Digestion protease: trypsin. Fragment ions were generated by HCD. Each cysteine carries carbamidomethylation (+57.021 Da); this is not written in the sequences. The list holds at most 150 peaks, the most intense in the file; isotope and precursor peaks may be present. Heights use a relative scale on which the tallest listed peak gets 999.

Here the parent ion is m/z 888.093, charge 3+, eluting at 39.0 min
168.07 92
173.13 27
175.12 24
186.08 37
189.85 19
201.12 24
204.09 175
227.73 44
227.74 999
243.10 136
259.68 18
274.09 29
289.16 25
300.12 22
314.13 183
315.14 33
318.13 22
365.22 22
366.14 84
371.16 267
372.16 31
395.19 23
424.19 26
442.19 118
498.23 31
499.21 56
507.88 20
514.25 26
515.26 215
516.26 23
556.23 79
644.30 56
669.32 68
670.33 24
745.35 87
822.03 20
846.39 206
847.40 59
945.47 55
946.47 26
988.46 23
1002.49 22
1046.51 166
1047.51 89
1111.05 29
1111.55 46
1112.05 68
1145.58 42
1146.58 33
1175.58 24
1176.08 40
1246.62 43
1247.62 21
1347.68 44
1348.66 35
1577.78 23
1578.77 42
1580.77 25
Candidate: [Acetyl]-AEAGAGGLSETVTETTVTVTTEPENR (prob. 99%)
Elemental formula: C109H180N30O47; Monoisotopic mass: 2661.2617 Da; Intensity explained: 59%
Peak identities: 371.16 b4, 515.26 y4, 846.39 y7, 314.13 b3, 1046.51 y9, 243.10 b2, 442.19 b5, 1047.51 y9 13C, 745.35 y6, 556.23 b7, 669.32 b8, 1112.05 y21++ 13C2, 847.40 y7 13C, 499.21 b6, 644.30 y5, 945.47 y8, 1111.55 y21++ 13C, 1347.68 y12, 1246.62 y11, 1578.77 y14 13C, 1145.58 y10, 1146.58 y10 13C, 315.14 b3 13C, 372.16 b4 13C, 498.23 y4-NH3, 1111.05 y21++, 173.13 int(LS-CO), 946.47 y8 13C, 424.19 b5-H2O, 289.16 y2, 175.12 y1, 201.12 int(LS), 670.33 b8 13C, 1577.78 y14, 516.26 y4 13C, 318.13 int(SET), 300.12 int(SET-H2O), 1247.62 y11 13C